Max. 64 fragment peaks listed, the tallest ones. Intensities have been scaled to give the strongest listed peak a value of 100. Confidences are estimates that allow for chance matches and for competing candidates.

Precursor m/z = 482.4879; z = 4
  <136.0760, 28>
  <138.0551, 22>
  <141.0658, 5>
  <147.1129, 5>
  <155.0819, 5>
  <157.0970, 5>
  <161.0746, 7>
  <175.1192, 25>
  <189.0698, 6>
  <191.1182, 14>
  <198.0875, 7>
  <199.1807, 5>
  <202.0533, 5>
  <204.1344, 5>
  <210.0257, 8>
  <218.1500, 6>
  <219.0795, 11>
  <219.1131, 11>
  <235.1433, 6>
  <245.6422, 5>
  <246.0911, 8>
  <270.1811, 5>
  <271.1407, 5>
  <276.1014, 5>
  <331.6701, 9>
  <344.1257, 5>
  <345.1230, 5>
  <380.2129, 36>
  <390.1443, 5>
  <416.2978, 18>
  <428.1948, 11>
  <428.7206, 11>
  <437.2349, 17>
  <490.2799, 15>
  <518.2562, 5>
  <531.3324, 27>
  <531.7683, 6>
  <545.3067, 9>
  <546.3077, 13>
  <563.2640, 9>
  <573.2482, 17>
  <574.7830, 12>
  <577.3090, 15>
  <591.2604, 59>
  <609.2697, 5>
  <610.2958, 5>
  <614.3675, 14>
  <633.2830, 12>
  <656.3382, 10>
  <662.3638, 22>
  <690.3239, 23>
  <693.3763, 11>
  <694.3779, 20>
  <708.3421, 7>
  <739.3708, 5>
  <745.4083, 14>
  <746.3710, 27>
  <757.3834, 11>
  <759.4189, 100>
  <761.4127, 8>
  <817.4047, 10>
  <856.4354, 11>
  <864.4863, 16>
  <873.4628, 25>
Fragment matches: 175.1192 is y1, 416.2978 is y3, 531.3324 is y4, 662.3638 is y5, 759.4189 is y6, 380.2129 is y6 2+, 873.4628 is y7, 437.2349 is y7 2+, 574.7830 is y10 2+, 610.2958 is y11 2+, 609.2697 is b5, 708.3421 is b6, 633.2830 is b12 2+, 856.4354 is y7-NH3, 428.7206 is y7-NH3 2+, 428.1948 is b4-H2O, 591.2604 is b5-H2O, 690.3239 is b6-H2O, 161.0746 is internal-GM-CO, 189.0698 is internal-GM, 246.0911 is internal-MN, 276.1014 is internal-SGM, 344.1257 is internal-PMD, 390.1443 is internal-SGMN, 136.0760 is imm(Y)
Suggested sequence: EGMKYVASGMNPMDLKR
Confidence: 0.99
PTMs: none; Formula: C81H135N23O25S3; Theoretical neutral mass: 1925.9162 Da; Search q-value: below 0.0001; Order not shown by the fragments: E1-Y5, S8-M10, L15-K16

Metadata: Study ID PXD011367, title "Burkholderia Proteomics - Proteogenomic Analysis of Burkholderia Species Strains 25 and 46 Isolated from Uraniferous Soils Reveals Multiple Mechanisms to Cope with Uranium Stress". Organism(s): Burkholderia sp. H5.7(2011). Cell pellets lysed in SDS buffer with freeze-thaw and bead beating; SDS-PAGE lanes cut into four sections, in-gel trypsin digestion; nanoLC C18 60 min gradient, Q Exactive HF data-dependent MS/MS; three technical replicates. Recorded for this sample: strain: SRS-46; genome: SAMN08567954; material: cells; treatment: untreated (no uranium); dose: 0 µM uranium; time: 1 day; medium: 4 M medium with 0.04% yeast extract. Protein cleavage by trypsin.